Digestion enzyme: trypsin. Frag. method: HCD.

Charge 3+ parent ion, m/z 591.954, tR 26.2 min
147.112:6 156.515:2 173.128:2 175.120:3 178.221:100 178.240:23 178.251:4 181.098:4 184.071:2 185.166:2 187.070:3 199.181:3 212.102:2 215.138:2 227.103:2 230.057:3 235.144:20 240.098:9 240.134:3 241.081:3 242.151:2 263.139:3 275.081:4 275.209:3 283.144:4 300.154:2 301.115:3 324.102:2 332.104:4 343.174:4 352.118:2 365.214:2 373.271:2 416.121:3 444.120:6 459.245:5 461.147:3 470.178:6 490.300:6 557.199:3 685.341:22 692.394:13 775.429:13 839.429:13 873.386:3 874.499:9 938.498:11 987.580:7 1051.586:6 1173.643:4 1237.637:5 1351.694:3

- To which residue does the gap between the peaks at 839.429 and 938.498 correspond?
  Taking the difference yields 99.069, in agreement with valine (V), residue mass 99.068.

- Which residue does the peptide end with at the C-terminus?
  Lysine, i.e. K.

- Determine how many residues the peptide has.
  A total of 16 residues.

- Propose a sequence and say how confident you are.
  VYC(+57.02)NGELVM(+15.99)TTGGTKK (near certain)

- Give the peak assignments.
  y1+	147.112
y2+	275.209
y5+	490.300
y7+	692.394
y8+	839.429
y9+	938.498
y10+	1051.586
y12+	1237.637
y13+	1351.694
b2+	263.139
y8-CH4SO+	775.429
y9-CH4SO+	874.499
y10-CH4SO+	987.580
y12-CH4SO+	1173.643
a2+	235.144
internal GEL	300.154
internal NGE	301.115
internal C(+57.02)NG	332.104
internal C(+57.02)NGE	461.147

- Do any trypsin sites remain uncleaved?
  1 in total, after K15.